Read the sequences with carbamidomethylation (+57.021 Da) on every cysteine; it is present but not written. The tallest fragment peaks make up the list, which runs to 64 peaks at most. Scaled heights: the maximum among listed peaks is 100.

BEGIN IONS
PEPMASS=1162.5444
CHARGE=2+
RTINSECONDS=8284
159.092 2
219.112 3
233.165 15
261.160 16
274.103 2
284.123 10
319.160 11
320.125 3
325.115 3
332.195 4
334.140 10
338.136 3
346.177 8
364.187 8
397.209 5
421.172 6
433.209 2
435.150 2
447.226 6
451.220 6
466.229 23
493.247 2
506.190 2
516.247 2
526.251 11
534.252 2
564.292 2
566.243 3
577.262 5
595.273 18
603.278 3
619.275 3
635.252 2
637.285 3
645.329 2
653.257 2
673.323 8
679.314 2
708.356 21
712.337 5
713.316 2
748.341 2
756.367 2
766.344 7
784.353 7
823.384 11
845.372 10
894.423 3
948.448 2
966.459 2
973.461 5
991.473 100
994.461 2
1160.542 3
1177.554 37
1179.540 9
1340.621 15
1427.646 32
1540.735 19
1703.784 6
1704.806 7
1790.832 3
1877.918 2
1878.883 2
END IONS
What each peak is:
319.160: y3
466.229: y4
595.273: y5
708.356: y6
823.384: y7
894.423: y8
991.473: y9
1177.554: y10
1340.621: y11
1427.646: y12
1540.735: y13
1703.784: y14
1790.832: y15
261.160: b2
332.195: b3
447.226: b4
534.252: b5
784.353: b7
577.262: y5-H2O
973.461: y9-H2O
1160.542: y10-NH3
516.247: b5-H2O
603.278: b6-H2O
766.344: b7-H2O
966.459: b9-H2O
233.165: a2
219.112: int(FA)
274.103: int(ADS)
284.123: int(PAD)
320.125: int(FGD)
334.140: int(FAD)
338.136: int(SSY)
346.177: int(SYL-H2O)
364.187: int(SYL)
397.209: int(PADL)
421.172: int(FADS)
451.220: int(SSYL)
526.251: int(PADLE)
673.323: int(PADLEF)
159.092: immonium W
Call: IFADSSYLSYWPADLEFGDK [99%]
PTMs: none | Molecular formula: C110H150N22O34 | Matched intensity: 86% | Backbone bonds with an ion: 16 of 19 | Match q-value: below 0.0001 | Protein match: Sulfatase-modifying factor enzyme-like domain-containing protein (B9G79_06275, A0A1Z3N6U4) | Organism: Bdellovibrio bacteriovorus | Measured neutral mass: 2323.074 Da | Order not shown by the fragments: I1-F2, G18-K20

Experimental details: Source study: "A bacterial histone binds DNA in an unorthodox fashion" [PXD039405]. Experimental condition: organism: Bdellovibrio bacteriovorus; material: cells; extract: whole cell extract; method: Q Exactive, HCD, 120 min gradient. Digest: trypsin. Tandem mass spectra were obtained by HCD.